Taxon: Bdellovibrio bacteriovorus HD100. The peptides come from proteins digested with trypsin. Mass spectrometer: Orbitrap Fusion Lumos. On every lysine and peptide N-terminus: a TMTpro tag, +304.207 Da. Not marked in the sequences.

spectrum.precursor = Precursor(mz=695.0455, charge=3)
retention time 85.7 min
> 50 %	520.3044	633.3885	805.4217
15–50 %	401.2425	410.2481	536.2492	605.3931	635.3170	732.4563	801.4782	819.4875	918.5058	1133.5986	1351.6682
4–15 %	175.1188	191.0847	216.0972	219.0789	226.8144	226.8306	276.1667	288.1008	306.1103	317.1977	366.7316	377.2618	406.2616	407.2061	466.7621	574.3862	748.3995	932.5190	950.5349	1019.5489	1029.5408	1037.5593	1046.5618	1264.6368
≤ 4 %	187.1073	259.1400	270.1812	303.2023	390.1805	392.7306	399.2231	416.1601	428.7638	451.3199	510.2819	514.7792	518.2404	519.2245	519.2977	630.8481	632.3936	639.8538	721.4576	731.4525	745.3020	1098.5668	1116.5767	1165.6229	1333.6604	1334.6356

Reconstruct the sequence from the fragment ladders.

Precursor m/z = 695.0455, charge = 3+, neutral mass = 2082.115 Da.

The y ladder begins at 19.018 (water plus a proton) and is read from the C-terminus:
y1 175.1188: +156.1010 = R
y2 276.1667: +101.0479 = T
y3 407.2061: +131.0394 = M
y4 536.2492: +129.0431 = E
y5 635.3170: +99.0678 = V
y6 748.3995: +113.0825 = L/I
y7 805.4217: +57.0222 = G
y8 918.5058: +113.0841 = L/I
y9 1046.5618: +128.0560 = Q
y10 1133.5986: +87.0368 = S
y11 1264.6368: +131.0382 = M
y12 1351.6682: +87.0314 = S
Whole peptide (MH+) minus the last y ion: 731.45 = residues left unassigned

b fragments, read from the N-terminus, starting with one proton (1.007):
b1 406.2616: +405.2543 = T with the terminal +304.21
b2 520.3044: +114.0428 = N
b3 633.3885: +113.0841 = L/I
b4 732.4563: +99.0678 = V
b5 819.4875: +87.0312 = S
b6 950.5349: +131.0474 = M
b7 1037.5593: +87.0244 = S
b8 1165.6229: +128.0636 = Q

The matching sequence is TNIVSMSQLGLVEMTR, which has a calculated mass of 2082.114 Da. The ladders do not distinguish L from I.

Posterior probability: 99%
Ions assigned: 175.1188 is y1; 276.1667 is y2; 407.2061 is y3; 536.2492 is y4; 635.3170 is y5; 748.3995 is y6; 805.4217 is y7; 918.5058 is y8; 1046.5618 is y9; 1133.5986 is y10; 1264.6368 is y11; 1351.6682 is y12; 406.2616 is b1; 520.3044 is b2; 633.3885 is b3; 732.4563 is b4; 819.4875 is b5; 950.5349 is b6; 1037.5593 is b7; 1165.6229 is b8; 259.1400 is y2-17; 390.1805 is y3-17; 518.2404 is y4-18; 519.2245 is y4-17; 1029.5408 is y9-17; 514.7792 is y9-18^2; 1116.5767 is y10-17; 1333.6604 is y12-18; 1334.6356 is y12-17; 801.4782 is b5-18; 932.5190 is b6-18; 1019.5489 is b7-18; 605.3931 is a3; 187.1073 is int VS; 191.0847 is int SM-28; 216.0972 is int SQ; 219.0789 is int SM; 270.1812 is int GLV; 288.1008 is int SMS-18; 306.1103 is int SMS; 399.2231 is int GLVE